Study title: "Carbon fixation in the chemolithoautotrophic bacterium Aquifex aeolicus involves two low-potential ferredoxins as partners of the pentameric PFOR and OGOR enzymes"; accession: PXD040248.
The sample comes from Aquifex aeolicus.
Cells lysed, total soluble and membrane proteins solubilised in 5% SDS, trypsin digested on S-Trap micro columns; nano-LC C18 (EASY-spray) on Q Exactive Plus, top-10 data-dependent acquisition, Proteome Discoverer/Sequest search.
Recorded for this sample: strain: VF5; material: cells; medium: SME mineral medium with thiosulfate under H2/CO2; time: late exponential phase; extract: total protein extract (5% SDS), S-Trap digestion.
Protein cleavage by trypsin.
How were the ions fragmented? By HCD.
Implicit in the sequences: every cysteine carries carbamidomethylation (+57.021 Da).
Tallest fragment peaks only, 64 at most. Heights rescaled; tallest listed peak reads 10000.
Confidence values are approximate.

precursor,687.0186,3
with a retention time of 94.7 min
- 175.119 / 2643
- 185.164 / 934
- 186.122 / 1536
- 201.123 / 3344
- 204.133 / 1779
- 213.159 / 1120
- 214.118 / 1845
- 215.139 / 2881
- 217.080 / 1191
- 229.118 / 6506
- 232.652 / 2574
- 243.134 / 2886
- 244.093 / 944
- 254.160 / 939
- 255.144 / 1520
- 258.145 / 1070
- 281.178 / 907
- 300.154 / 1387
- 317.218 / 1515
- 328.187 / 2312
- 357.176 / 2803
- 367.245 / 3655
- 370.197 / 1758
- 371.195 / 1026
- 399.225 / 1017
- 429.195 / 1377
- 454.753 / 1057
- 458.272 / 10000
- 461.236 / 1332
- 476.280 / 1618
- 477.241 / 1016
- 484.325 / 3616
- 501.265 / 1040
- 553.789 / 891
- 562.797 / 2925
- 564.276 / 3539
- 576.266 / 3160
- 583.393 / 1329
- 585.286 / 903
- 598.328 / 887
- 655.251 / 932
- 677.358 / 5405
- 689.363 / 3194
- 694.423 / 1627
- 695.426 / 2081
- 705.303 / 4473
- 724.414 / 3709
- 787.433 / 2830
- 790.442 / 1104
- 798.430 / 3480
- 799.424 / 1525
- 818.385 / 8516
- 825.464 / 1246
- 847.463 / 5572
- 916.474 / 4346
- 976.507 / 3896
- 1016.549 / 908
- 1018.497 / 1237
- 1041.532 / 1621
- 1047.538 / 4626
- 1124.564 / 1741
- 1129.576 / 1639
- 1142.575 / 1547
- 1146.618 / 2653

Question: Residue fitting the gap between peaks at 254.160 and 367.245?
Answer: Measured gap 113.085 versus residue mass 113.084: a match to leucine or isoleucine (L/I).

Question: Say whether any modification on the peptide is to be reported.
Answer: No, there is none to report.

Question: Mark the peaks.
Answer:
175.12: b3-H2O 2+
232.65: b4 2+
254.16: b2
258.15: y2-H2O
281.18: b5 2+
367.25: b3
429.20: int LEDA
454.75: b8-H2O 2+
461.24: y4
562.80: b10-H2O 2+
576.27: y5
705.30: y6
724.41: b6
818.39: y7
825.46: b7
1018.50: y9
1041.53: b9
1124.56: b10-H2O
1142.58: b10

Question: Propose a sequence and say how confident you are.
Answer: RPLPPYTTDTVLEDANEK [almost certain, 99%]

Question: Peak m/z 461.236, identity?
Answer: m/z 461.236 = y4; the last 4 residues (ANEK), charge 1+.

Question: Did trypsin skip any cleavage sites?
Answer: No missed cleavages.

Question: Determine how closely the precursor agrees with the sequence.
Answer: The m/z should be 687.0163 in theory, so the error is +3.4 ppm.